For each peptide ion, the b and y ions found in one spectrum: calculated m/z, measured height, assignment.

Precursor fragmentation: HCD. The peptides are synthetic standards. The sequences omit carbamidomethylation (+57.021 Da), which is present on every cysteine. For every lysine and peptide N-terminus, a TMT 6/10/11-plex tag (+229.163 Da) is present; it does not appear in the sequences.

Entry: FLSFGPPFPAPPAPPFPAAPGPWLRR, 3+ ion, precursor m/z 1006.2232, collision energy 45
- 175.119,170 [y1]
- 377.239,380 [b1]
- 441.259,30 [y7^2]
- 476.777,10 [y8^2]
- 490.323,280 [b2]
- 560.822,50 [y10^2]
- 577.355,509 [b3]
- 634.357,20 [y11^2]
- 682.883,20 [y12^2]
- 724.423,270 [b4]
- 727.436,10 [y5]
- 731.409,50 [y13^2]
- 781.445,999 [b5]
- 878.497,70 [b6]
- 881.510,40 [y7]
- 952.548,10 [y8]
- 975.550,20 [b7]
- 1023.585,10 [y9]
- 1120.637,60 [y10]
- 1122.619,130 [b8]
- 1267.706,10 [y11]
- 1290.708,20 [b10]
- 1364.759,20 [y12]
- 1461.811,20 [y13]

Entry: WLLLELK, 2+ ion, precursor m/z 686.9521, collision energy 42
- 376.276,979 [y1]
- 416.250,999 [b1]
- 489.360,679 [y2]
- 529.334,839 [b2]
- 618.402,370 [y3]
- 642.418,589 [b3]
- 731.486,380 [y4]
- 755.502,280 [b4]
- 844.570,310 [y5]
- 884.544,370 [b5]
- 957.655,150 [y6]
- 997.628,80 [b6]

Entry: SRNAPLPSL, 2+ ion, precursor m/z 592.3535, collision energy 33
- 132.102,20 [y1]
- 219.134,110 [y2]
- 316.187,999 [y3]
- 329.695,90 [b4^2]
- 378.222,110 [b5^2]
- 429.271,20 [y4]
- 434.256,20 [y8^2]
- 434.764,549 [b6^2]
- 473.303,30 [b2]
- 483.290,260 [b7^2]
- 526.806,380 [b8^2]
- 587.346,50 [b3]
- 597.361,20 [y6]
- 658.383,80 [b4]
- 755.436,20 [b5]
- 867.505,30 [y8]
- 868.520,509 [b6]
- 1052.605,10 [b8]

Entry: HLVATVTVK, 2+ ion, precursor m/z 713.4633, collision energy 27
- 367.229,859 [b1]
- 376.276,749 [y1]
- 475.344,210 [y2]
- 480.313,999 [b2]
- 576.392,480 [y3]
- 579.382,949 [b3]
- 650.419,440 [b4]
- 675.460,280 [y4]
- 751.466,210 [b5]
- 776.508,490 [y5]
- 847.545,889 [y6]
- 850.535,200 [b6]
- 946.613,769 [y7]
- 951.582,100 [b7]
- 1059.698,639 [y8]